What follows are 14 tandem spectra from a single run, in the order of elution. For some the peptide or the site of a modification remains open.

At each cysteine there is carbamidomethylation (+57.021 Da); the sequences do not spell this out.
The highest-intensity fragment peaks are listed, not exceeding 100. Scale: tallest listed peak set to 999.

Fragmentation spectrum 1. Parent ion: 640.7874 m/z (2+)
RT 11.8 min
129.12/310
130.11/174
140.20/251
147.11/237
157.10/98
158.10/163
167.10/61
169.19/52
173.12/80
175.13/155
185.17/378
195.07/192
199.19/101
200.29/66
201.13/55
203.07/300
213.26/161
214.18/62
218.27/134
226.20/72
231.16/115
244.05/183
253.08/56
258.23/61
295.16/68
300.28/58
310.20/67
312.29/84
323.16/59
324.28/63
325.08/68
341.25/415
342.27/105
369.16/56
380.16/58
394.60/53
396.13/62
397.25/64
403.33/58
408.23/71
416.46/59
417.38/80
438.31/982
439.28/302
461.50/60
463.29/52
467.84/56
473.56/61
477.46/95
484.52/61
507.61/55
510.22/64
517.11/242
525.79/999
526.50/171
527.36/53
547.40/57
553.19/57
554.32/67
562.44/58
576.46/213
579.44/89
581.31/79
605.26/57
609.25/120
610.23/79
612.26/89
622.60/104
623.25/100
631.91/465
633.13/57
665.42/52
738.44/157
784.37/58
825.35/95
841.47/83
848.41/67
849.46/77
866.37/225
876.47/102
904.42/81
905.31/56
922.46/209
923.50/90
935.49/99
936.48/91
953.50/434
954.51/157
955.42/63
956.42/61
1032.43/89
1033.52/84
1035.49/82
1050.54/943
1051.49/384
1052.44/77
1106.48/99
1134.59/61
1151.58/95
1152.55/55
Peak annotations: 129.12: y1-18, 147.11: y1, 203.07: a2, 218.27: y2, 231.16: b2, 300.28: a3, 310.20: b3-18, 397.25: b4-18, 477.46: y9^2, 525.79: y10^2, 576.46: y11^2, 631.91: parent-18^2, 738.44: y7, 849.46: y8-17, 866.37: y8, 935.49: y9-18, 953.50: y9, 954.51: y9 isotope, 1035.49: a10, 1050.54: y10, 1051.49: y10 isotope, 1106.48: a11, 1151.58: y11, 1152.55: y11 isotope
Suggested sequence: ETPSQENGPTAK with a sodium ion in place of a proton (+21.982 Da); the site is not settled
Match confidence: 0.90
From protein: Protein phosphatase 1G (PPM1G, O15355); Residues: 198-209

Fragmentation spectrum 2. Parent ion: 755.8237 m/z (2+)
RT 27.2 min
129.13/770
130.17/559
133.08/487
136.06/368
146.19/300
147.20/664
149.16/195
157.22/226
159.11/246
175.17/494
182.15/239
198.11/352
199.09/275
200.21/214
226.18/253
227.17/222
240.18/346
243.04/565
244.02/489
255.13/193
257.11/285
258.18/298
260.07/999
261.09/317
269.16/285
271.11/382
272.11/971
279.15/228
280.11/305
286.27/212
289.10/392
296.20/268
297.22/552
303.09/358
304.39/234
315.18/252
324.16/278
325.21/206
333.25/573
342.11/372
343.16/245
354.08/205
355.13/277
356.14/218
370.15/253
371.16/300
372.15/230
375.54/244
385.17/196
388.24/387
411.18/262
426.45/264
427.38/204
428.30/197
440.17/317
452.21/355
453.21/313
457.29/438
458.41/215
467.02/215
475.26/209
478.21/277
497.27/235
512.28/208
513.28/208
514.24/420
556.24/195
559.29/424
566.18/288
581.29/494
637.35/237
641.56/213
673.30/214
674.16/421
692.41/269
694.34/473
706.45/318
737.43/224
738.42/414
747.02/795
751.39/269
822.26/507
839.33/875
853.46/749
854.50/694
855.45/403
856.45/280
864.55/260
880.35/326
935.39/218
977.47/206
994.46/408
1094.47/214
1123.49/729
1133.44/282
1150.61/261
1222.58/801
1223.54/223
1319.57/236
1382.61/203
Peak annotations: 129.13: y1-18, 147.20: y1, 258.18: y2-18, 271.11: b2-18, 272.11: b2-17, 289.10: b2, 315.18: y3-18, 333.25: y3, 370.15: b3-18, 371.16: b3-17, 388.24: b3, 559.29: y5, 747.02: parent-18^2, 839.33: b7, 880.35: y8, 935.39: b8-17, 977.47: y9-17, 994.46: y9, 1123.49: y10, 1222.58: y11, 1223.54: y11 isotope, 1382.61: y12
Suggested sequence: QCVENADLPEGEK, carrying a sodium ion in place of a proton (+21.982 Da) at an undetermined site
Match confidence: 0.90
From protein: 26S proteasome non-ATPase regulatory subunit 1 (PSMD1, Q99460); Residues: 111-123

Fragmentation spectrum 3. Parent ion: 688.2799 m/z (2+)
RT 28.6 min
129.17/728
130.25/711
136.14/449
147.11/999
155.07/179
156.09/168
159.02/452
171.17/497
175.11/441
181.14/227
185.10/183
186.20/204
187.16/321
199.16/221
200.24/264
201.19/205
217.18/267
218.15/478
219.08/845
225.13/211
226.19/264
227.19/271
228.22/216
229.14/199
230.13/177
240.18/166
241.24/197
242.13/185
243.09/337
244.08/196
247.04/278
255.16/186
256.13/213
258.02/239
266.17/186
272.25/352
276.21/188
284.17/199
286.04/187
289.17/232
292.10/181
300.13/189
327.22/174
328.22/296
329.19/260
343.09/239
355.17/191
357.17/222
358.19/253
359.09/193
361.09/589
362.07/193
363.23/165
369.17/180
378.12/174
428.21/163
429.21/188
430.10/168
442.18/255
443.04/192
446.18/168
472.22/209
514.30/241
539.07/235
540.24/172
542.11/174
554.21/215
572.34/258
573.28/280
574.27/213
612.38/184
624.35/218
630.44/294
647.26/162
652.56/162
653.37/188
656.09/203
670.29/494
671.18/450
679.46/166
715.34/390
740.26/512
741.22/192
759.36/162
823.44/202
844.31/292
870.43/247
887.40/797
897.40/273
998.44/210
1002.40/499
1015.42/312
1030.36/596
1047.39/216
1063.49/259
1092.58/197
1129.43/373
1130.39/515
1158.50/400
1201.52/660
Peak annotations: 129.17: y1-18, 147.11: y1, 218.15: y2, 219.08: a2, 247.04: b2, 328.22: y3-18, 343.09: b3-18, 361.09: b3, 362.07: b3 isotope, 472.22: b4-17, 514.30: y5-18, 679.46: parent-18^2, 740.26: y7, 741.22: y7 isotope, 844.31: b7, 887.40: y8, 998.44: y9-17, 1015.42: y9, 1030.36: b9, 1129.43: y10, 1158.50: b10
Suggested sequence: DMNQFGEGEQAK, carrying a sodium ion in place of a proton (+21.982 Da) at an undetermined site
Match confidence: 0.90
From protein: Vigilin (HDLBP, Q00341); Residues: 91-102

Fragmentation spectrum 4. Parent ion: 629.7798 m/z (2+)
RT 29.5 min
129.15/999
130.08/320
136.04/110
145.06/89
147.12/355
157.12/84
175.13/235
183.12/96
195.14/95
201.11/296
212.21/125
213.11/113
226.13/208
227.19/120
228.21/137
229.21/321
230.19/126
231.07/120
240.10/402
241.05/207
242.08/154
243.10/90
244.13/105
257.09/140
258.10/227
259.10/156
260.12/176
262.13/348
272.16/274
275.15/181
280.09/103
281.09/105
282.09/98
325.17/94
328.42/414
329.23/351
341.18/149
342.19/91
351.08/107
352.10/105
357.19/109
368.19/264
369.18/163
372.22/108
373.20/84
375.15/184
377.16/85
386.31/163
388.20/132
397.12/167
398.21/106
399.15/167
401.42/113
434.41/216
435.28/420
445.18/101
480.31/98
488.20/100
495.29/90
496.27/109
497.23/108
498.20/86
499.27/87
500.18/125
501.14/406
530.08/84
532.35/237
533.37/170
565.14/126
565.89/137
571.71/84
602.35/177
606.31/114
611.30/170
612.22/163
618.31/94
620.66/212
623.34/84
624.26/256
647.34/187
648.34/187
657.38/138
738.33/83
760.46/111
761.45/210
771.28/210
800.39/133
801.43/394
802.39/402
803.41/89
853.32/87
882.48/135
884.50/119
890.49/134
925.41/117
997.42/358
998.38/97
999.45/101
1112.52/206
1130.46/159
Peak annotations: 129.15: y1-18, 145.06: b2, 147.12: y1, 244.13: y2-18, 260.12: b3, 262.13: y2, 375.15: b4, 386.31: y6^2, 399.15: y3, 488.20: b5, 606.31: y5-18, 624.26: y5, 771.28: y6, 884.50: y7, 997.42: b9, 998.38: b9 isotope, 999.45: y8, 1112.52: b10
Suggested sequence: SGDDLFPKDDK, carrying a sodium ion in place of a proton (+21.982 Da) at an undetermined site
Match confidence: 0.90
From protein: Aldo-keto reductase family 1 member B10 (AKR1B10, O60218); Residues: 118-128

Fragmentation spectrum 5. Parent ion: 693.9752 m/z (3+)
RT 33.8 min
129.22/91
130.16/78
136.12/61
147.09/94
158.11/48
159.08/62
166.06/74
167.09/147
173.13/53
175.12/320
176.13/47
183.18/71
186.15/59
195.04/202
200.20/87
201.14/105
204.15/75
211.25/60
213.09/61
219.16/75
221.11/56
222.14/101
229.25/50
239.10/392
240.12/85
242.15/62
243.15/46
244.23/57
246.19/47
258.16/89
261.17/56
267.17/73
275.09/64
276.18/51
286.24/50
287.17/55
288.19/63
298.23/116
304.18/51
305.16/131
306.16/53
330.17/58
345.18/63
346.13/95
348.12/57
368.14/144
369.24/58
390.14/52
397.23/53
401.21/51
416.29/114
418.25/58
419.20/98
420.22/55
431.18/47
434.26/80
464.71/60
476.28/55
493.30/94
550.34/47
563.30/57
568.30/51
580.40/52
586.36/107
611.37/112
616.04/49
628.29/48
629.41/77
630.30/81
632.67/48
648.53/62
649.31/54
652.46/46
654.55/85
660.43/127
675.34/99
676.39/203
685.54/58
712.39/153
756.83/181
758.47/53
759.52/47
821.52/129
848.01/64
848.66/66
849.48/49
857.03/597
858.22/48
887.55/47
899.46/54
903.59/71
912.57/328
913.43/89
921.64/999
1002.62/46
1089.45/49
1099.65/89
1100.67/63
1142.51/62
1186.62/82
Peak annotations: 136.12: imm(Y), 158.11: y1-17, 175.12: y1, 221.11: b2-18, 239.10: b2, 288.19: y2, 368.14: b3, 431.18: y3-17, 434.26: y10^3, 568.30: b5, 586.36: y9^2, 611.37: y4, 660.43: y16^3, 712.39: y5, 756.83: y12^2, 821.52: y13^2, 857.03: y14^2, 912.57: y15-18^2, 921.64: y15^2
Suggested sequence: THEAEIVEGENHTYCIR + a sodium ion in place of a proton (+21.982 Da) (site open)
Match confidence: 0.90
From protein: Filamin-A (FLNA, P21333); Residues: 2185-2201

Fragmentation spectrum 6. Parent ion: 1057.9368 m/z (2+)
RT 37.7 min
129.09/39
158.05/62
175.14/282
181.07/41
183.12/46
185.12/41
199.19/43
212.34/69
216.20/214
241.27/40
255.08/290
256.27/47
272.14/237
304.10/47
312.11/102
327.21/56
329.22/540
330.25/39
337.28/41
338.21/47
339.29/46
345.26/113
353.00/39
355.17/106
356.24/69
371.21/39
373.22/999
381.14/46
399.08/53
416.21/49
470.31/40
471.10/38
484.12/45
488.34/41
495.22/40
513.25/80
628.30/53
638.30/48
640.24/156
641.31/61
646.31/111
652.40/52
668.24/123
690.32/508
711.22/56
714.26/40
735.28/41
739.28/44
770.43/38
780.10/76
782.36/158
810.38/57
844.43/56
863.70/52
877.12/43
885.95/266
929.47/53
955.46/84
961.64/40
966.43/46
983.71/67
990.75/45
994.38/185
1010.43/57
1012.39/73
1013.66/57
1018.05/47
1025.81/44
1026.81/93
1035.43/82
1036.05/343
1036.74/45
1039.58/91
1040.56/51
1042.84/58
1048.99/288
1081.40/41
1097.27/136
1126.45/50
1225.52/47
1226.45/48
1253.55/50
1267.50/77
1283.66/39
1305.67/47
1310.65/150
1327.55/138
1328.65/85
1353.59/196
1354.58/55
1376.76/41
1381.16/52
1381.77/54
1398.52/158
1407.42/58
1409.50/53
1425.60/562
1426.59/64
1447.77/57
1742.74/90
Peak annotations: 158.05: y1-17, 175.14: y1, 199.19: b2-17, 216.20: b2, 255.08: y2-17, 272.14: y2, 327.21: b3-18, 345.26: b3, 355.17: y3-18, 373.22: y3, 399.08: b4-17, 416.21: b4, 470.31: y4-18, 488.34: y4, 640.24: a6, 668.24: b6, 690.32: y6, 711.22: a7, 739.28: b7, 782.36: a8, 810.38: b8, 844.43: y8-18, 885.95: y17^2, 966.43: a10, 994.38: b10, 1048.99: parent-18^2, 1126.45: a11, 1225.52: a12, 1253.55: b12, 1305.67: y12, 1310.65: b13, 1425.60: b14, 1426.59: b14 isotope, 1447.77: y14, 1742.74: b17
Suggested sequence: SQEATEAAPSCVGDMADTPR with a sodium ion in place of a proton (+21.982 Da); the site is not settled
Match confidence: 0.90
From protein: Septin-9 (SEPTIN9, Q9UHD8); Residues: 238-257

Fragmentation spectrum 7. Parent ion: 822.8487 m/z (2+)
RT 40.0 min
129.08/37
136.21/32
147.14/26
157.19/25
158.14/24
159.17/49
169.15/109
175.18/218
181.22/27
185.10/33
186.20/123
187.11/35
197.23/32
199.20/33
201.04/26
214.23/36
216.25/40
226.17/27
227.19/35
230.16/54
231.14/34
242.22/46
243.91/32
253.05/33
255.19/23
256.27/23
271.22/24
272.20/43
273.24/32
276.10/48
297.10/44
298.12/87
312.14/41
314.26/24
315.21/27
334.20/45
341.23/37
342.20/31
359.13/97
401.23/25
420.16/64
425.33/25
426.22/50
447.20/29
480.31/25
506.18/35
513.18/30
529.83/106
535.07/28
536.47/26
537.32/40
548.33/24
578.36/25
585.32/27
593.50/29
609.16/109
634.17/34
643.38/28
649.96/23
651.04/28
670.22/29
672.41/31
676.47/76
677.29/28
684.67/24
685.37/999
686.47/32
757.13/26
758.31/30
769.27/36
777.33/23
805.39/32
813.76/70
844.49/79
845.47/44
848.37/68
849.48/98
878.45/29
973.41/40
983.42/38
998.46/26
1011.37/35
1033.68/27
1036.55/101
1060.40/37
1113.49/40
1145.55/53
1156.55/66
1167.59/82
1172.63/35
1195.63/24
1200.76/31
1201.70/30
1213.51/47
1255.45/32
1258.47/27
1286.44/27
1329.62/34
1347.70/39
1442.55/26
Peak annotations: 136.21: imm(Y), 157.19: y1-18, 175.18: y1, 271.22: y2-17, 298.12: b2, 341.23: y3-18, 359.13: y3, 585.32: y5, 609.16: b5, 672.41: y6, 973.41: b8, 1036.55: y9, 1060.40: b9, 1258.47: a11, 1286.44: b11, 1347.70: y12
Suggested sequence: CDPVDYSNSPEALR and a sodium ion in place of a proton (+21.982 Da), position not fixed by the fragments
Match confidence: 0.40

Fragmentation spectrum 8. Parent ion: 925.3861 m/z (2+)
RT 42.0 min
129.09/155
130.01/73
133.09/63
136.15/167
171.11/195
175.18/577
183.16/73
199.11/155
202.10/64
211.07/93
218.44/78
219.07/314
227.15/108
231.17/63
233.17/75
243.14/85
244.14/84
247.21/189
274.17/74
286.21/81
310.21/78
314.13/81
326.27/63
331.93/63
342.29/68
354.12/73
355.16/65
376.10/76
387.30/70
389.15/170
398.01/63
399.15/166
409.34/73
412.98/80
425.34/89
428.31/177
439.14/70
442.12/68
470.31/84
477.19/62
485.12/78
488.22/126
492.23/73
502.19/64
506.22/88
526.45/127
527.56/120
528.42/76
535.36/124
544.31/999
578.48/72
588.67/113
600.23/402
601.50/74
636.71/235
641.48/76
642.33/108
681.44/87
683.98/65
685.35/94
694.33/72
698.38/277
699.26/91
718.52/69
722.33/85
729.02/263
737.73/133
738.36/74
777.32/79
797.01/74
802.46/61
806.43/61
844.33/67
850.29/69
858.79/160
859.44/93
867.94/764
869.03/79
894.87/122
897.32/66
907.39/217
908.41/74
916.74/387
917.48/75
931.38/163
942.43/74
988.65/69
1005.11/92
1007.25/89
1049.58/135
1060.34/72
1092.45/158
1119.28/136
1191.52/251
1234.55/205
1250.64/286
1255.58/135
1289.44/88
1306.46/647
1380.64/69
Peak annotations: 136.15: imm(Y), 175.18: y1, 219.07: a2, 247.21: b2, 286.21: y2-17, 485.12: b4, 526.45: y4-18, 544.31: y4, 600.23: b5, 641.48: y5-18, 642.33: y5-17, 802.46: y14^2, 850.29: b7, 867.94: y15^2, 907.39: b8, 908.41: b8 isotope, 916.74: parent-18^2, 1092.45: b10, 1191.52: b11, 1250.64: y11, 1289.44: b12-17, 1306.46: b12
Suggested sequence: DMESDYSGQGVDQLQR + a sodium ion in place of a proton (+21.982 Da) (site open)
Match confidence: 0.90
From protein: Thymidylate synthase (TYMS, P04818); Residues: 148-163

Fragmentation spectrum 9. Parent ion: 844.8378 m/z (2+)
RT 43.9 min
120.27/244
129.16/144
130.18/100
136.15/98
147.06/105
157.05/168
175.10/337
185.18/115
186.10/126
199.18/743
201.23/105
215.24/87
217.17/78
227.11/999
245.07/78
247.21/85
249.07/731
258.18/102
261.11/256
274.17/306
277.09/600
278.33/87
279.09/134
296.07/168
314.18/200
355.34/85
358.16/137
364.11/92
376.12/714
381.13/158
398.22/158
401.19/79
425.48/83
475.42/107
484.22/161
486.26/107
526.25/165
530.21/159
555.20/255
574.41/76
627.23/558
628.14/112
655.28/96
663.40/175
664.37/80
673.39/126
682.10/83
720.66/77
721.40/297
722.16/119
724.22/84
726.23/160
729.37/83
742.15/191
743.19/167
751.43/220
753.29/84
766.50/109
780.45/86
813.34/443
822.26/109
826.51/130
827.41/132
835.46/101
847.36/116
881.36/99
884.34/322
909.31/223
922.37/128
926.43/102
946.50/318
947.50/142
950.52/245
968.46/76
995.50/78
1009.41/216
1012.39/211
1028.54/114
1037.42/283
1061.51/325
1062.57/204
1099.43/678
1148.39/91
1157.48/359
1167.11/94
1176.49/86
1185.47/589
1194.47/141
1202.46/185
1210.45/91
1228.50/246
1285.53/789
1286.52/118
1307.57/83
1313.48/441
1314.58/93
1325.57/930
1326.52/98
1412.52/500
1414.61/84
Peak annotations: 249.07: a2, 261.11: y2-18, 277.09: b2, 279.09: y2, 358.16: y3-18, 364.11: b3, 376.12: y3, 655.28: y5, 726.23: y6, 813.34: y7, 884.34: y8, 995.50: y9-17, 1012.39: y9, 1099.43: y10, 1185.47: b11, 1210.45: y11-18, 1228.50: y11, 1313.48: b12, 1314.58: b12 isotope, 1325.57: y12, 1326.52: y12 isotope, 1412.52: y13
Suggested sequence: FESPESQASAEQPEM, carrying a sodium ion in place of a proton (+21.982 Da) at an undetermined site
Match confidence: 0.90
From protein: Vacuolar protein sorting-associated protein 26A (VPS26A, O75436); Residues: 313-327

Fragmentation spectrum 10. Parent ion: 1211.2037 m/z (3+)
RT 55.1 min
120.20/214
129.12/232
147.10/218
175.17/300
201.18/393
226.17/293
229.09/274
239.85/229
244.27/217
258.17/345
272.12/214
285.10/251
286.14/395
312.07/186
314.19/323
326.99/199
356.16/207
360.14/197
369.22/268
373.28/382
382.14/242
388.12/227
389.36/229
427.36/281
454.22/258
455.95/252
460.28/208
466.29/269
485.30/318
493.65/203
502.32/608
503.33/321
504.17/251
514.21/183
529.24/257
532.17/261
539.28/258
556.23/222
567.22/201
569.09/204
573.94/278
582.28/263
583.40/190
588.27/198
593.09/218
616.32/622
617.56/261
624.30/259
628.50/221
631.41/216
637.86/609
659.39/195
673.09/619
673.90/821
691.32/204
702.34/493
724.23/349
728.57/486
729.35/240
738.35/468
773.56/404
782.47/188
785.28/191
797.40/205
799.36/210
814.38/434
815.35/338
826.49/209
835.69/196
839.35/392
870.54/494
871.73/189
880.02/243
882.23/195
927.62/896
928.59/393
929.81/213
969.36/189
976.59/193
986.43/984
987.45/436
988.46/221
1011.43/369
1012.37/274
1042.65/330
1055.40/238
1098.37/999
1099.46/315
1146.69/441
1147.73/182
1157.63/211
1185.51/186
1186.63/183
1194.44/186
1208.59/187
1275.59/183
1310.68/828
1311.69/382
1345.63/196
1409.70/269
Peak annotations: 120.20: imm(F), 129.12: a1 or y1-18, 147.10: y1, 226.17: a2, 382.14: b3, 389.36: y3, 493.65: b9^2, 502.32: y4, 529.24: b4, 573.94: b10^2, 616.32: b5, 631.41: y5, 637.86: b11^2, 702.34: y6, 773.56: y7, 797.40: b7-17, 814.38: b7, 870.54: y8, 871.73: y8 isotope, 880.02: b17^2, 927.62: y9, 928.59: y9 isotope, 969.36: b9-17, 986.43: b9, 987.45: b9 isotope, 1042.65: y10, 1146.69: b10, 1147.73: b10 isotope, 1157.63: y11, 1345.63: b12, 1409.70: y29^2
Suggested sequence: RPQFSPTGDCQAEAAAAAN(+0.98)GTGGEEDDGPAAELLEK
Match confidence: 0.90
Other candidates: RPQFSPTGDCQ(+0.98)AEAAAAANGTGGEEDDGPAAELLEK 0.05
These differ only in where the modification sits.
Precursor mass error: -3.4 ppm; Bond coverage: 19 of 35; From protein: HEAT repeat-containing protein 3 (HEATR3, Q7Z4Q2); Residues: 11-46; Residues the ladder does not order: R1-Q3, P6-T7, G8-D9, E13-A17, A18-E25, L34-E35

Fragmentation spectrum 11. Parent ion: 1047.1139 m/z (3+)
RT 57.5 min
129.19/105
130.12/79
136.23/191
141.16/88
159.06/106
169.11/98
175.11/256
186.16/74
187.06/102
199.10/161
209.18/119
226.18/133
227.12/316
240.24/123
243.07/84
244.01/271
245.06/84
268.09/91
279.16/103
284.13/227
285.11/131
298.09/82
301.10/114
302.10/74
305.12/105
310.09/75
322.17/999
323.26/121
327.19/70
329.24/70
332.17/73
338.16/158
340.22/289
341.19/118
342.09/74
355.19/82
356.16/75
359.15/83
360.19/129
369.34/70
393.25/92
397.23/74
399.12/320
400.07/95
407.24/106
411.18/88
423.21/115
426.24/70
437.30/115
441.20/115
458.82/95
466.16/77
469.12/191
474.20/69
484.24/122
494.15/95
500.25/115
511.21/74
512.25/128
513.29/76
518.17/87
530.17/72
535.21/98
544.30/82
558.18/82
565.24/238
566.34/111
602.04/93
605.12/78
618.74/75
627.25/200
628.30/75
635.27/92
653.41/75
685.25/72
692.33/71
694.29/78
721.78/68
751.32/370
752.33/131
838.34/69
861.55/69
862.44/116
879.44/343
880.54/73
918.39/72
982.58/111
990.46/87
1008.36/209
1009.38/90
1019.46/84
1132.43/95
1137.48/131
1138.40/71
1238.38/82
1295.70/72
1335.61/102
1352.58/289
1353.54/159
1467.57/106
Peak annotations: 175.11: y1, 279.16: b2, 305.12: y2-17, 322.17: y2, 407.24: b3, 437.30: y3, 535.21: a5, 565.24: y4, 566.34: y4 isotope, 692.33: b6, 694.29: y5, 751.32: y6, 752.33: y6 isotope, 879.44: y7, 880.54: y7 isotope, 918.39: b8, 1008.36: y8, 1009.38: y8 isotope, 1137.48: y9, 1138.40: y9 isotope, 1238.38: y10, 1352.58: y12, 1353.54: y12 isotope, 1467.57: y13
Suggested sequence: YDQGVEPELEPADDLDGGTEEQGEQDFR with an M+1 precursor
Match confidence: 0.99
Bond coverage: 16 of 27; From protein: Harmonin (USH1C, Q9Y6N9); Residues: 404-431; Residues the ladder does not order: Y1-D2, G4-E6, P7-E8, L9-L15

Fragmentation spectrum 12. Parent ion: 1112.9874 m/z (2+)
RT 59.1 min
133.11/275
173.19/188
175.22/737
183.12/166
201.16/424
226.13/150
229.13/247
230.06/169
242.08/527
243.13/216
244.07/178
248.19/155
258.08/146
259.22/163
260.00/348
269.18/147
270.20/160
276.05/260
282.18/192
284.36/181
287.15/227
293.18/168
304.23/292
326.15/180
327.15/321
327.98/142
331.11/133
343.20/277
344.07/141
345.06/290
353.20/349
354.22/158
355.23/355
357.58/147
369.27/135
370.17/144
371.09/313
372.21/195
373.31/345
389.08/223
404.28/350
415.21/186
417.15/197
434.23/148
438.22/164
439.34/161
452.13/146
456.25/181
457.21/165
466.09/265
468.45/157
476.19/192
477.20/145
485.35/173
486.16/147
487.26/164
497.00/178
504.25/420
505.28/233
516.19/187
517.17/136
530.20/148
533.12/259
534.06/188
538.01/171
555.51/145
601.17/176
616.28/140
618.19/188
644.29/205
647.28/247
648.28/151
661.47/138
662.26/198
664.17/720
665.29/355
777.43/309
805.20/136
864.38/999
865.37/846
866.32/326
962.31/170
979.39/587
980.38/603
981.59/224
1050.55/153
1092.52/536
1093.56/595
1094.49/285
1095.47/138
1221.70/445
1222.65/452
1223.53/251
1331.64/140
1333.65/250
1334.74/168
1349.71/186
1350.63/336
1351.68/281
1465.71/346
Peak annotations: 175.22: y1, 201.16: a2, 229.13: b2, 287.15: y2-17, 304.23: y2, 326.15: b3-18, 327.15: b3-17, 417.15: y3, 487.26: y4-17, 504.25: y4, 601.17: b6, 647.28: y5-17, 664.17: y5, 665.29: y5 isotope, 777.43: y6, 864.38: y7, 962.31: y8-17, 979.39: y8, 1092.52: y9, 1221.70: y10, 1331.64: y11-18, 1349.71: y11
Suggested sequence: VEN(+0.98)GSLCDQEIDSICSIER
Match confidence: 0.70
Other candidates: VENGSLCDQ(+0.98)EIDSICSIER 0.15
These differ only in where the modification sits.
From protein: Phosphatidylinositol 3,4,5-trisphosphate 3-phosphatase and dual-specificity protein phosphatase PTEN (PTEN, P60484); Residues: 290-308

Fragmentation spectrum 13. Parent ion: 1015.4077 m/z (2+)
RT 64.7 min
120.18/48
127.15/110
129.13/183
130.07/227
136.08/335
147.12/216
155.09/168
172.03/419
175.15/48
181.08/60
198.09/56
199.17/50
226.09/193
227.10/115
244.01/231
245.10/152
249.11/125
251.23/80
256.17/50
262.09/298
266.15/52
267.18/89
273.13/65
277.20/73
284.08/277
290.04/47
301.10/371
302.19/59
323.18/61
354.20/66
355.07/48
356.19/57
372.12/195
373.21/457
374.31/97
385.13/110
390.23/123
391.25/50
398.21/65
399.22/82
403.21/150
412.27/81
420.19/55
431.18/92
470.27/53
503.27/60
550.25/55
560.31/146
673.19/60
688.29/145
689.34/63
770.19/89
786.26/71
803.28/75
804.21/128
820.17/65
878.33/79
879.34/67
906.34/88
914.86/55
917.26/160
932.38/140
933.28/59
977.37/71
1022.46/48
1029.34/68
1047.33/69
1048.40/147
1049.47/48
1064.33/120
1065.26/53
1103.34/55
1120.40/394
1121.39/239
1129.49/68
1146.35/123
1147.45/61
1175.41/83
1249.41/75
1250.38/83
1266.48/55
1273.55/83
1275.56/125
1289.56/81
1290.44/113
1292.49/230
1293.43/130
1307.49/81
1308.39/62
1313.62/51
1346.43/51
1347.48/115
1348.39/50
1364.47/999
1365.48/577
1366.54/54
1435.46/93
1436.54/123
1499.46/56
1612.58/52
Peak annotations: 120.18: imm(F), 129.13: y1-18, 130.07: y1-17, 136.08: imm(Y), 147.12: y1, 155.09: b2-17, 172.03: b2, 262.09: y2, 273.13: a3, 284.08: b3-17, 301.10: b3, 372.12: y3-18, 373.21: y3-17, 374.31: y3-17 isotope, 390.23: y3, 420.19: a4, 431.18: b4-17, 503.27: y4, 786.26: y6-17, 803.28: y6, 932.38: y7, 933.28: y7 isotope, 1029.34: y8-18, 1047.33: y8, 1129.49: y9-17, 1146.35: y9, 1147.45: y9 isotope, 1275.56: y10, 1346.43: b11-18, 1347.48: b11-17, 1348.39: b11-17 isotope, 1364.47: b11, 1365.48: b11 isotope, 1435.46: y11, 1612.58: a13
Suggested sequence: GNEFFCEVDEDYIQDK plus a sodium ion in place of a proton (+21.982 Da), site not determined
Match confidence: 0.90
From protein: Casein kinase II subunit beta (CSNK2B, P67870); Residues: 18-33

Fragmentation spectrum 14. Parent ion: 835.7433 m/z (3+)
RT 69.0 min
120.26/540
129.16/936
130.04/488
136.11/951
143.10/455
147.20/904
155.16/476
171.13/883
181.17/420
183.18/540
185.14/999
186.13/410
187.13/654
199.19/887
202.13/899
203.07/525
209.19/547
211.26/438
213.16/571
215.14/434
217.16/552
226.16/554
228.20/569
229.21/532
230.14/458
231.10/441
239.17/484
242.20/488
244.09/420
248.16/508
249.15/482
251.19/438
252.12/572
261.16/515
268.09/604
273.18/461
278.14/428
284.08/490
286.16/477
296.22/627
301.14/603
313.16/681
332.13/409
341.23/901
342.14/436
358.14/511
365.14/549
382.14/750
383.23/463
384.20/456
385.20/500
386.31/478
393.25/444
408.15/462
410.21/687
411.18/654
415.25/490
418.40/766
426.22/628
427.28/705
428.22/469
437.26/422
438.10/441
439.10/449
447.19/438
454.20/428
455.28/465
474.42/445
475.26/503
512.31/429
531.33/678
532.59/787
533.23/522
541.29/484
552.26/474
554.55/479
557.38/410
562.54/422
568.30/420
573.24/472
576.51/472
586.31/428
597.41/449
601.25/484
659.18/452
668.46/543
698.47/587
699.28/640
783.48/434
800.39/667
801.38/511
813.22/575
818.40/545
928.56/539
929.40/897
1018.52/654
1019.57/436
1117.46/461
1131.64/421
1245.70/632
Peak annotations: 120.26: imm(F), 129.16: y1-18, 136.11: imm(Y), 147.20: y1, 202.13: b2, 248.16: y2, 273.18: b3, 410.21: b4, 418.40: y4, 531.33: y5, 573.24: b5, 668.46: y6, 800.39: b7, 928.56: b8, 1018.52: y9, 1019.57: y9 isotope, 1131.64: y10, 1245.70: y11
Suggested sequence: SNAHYNLQNAFNLAEQHLGLTK with a sodium ion in place of a proton (+21.982 Da) (unlocalised)
Match confidence: 0.90
From protein: Spectrin beta chain, non-erythrocytic 1 (SPTBN1, Q01082); Residues: 228-249

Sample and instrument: The biological source of the sample is Homo sapiens. The sample: run type: fraction series; strain: HCCLM3; material: cultured cells; health: hepatocellular carcinoma; medium: DMEM with 10% fetal bovine serum; extract: whole-cell lysate tryptic peptides, high-pH reversed-phase fractionated; fraction: 1. The protease used was trypsin. Acquisition details: instrument Q Exactive HF, fragmentation HCD. Fragment masses are of low resolution, good to about 0.5 m/z.